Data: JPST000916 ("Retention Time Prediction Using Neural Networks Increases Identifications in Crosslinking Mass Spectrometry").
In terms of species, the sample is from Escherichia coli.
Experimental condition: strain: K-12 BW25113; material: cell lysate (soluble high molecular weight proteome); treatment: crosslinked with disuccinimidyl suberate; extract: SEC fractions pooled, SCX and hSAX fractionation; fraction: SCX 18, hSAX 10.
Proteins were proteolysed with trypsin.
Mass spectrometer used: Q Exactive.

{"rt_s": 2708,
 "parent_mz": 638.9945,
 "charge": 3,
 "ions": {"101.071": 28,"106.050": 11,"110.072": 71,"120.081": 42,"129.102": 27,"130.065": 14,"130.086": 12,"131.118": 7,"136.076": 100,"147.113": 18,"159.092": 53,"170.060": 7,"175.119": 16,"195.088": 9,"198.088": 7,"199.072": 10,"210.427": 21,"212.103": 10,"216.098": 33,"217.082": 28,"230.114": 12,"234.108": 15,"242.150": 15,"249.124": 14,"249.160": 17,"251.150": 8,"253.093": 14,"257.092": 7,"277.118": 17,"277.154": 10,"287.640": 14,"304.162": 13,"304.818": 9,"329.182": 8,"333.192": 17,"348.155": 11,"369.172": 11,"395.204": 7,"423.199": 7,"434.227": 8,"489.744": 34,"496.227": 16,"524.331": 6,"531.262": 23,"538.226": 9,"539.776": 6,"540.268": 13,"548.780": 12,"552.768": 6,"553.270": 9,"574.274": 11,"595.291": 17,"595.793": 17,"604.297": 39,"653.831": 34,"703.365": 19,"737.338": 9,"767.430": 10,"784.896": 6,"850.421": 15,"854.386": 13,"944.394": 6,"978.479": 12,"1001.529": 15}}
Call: HGLHEYLQTQVVYLQS
Match probability: 99%
Other candidates: none found
Calculated mass: 1913.9636 Da; Precursor error: -1.0 ppm; Intensity explained: 58%; Cleavages seen: 12 of 15; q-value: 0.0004; Source protein: Lactaldehyde dehydrogenase (aldA, P25553); Position in protein: 464-479
Identified fragments: 136.076: imm. Y, 110.072: imm. H, 604.297: b10++, 489.744: b8++, 653.831: b11++, 216.098: y2-H2O, 101.071: imm. Q, 217.082: y2-NH3, 531.262: b9-H2O++, 703.365: b12++, 249.160: internal YL-CO, 595.793: b10-H2O++ isotope, 595.291: b10-H2O++, 242.150: internal LQ, 234.108: y2, 850.421: b7, 287.640: b5++, 540.268: b9++, 230.114: internal QT, 978.479: b8, 574.274: b5, 369.172: b6++, 106.050: y1, 277.154: internal YL, 212.103: internal QT-H2O, 737.338: b6, 195.088: b2, 251.150: internal LH, 329.182: y3-H2O, 784.896: b13++